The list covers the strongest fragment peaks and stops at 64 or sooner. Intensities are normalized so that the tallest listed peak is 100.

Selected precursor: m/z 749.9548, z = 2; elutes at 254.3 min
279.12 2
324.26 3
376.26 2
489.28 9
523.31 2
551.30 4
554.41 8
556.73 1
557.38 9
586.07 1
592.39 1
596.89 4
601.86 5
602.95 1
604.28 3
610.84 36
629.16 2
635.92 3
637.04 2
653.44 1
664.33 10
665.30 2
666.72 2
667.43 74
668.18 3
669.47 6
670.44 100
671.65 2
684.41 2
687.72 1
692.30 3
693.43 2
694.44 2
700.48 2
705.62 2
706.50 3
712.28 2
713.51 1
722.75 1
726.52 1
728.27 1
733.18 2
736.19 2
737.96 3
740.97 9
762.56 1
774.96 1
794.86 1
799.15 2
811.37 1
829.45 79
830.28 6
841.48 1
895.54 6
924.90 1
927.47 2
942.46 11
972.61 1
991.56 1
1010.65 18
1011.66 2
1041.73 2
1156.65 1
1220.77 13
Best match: (tmt)-LTIIPQDPILF
Conf.: confident
Modified residues: a TMT 6/10/11-plex tag on the N-terminus
Molecular formula: C70[13C]4H120N13[15N]O18
Monoisotopic mass: 1497.9010 Da
Intensity explained: 54%
Residues whose order the peaks leave open: L1-I3, P5-Q6, P8-I9, L10-F11
Labelled peaks: 489.28 (y4) | 604.28 (y5 +D) | 829.45 (y7 +PQ) | 942.46 (y8 +I) | 557.38 (b3 +(tmt)-LTI) | 670.44 (b4 +I) | 895.54 (b6 +PQ) | 1010.65 (b7 +D) | 1220.77 (b9 +PI) | 740.97 (parent-18(2+)) | 830.28 (y7 iso1) | 1011.66 (b7 iso1)

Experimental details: Sampled organism(s): Rattus norvegicus. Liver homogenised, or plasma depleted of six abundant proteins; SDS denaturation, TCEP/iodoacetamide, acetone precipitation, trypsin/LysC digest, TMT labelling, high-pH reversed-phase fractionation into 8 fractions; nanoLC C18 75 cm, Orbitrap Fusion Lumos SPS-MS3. Digested with trypsin. The peptide ions were fragmented by CID; the mass spectrometer was Orbitrap Fusion Lumos. Fragment m/z values are accurate only to about 0.5.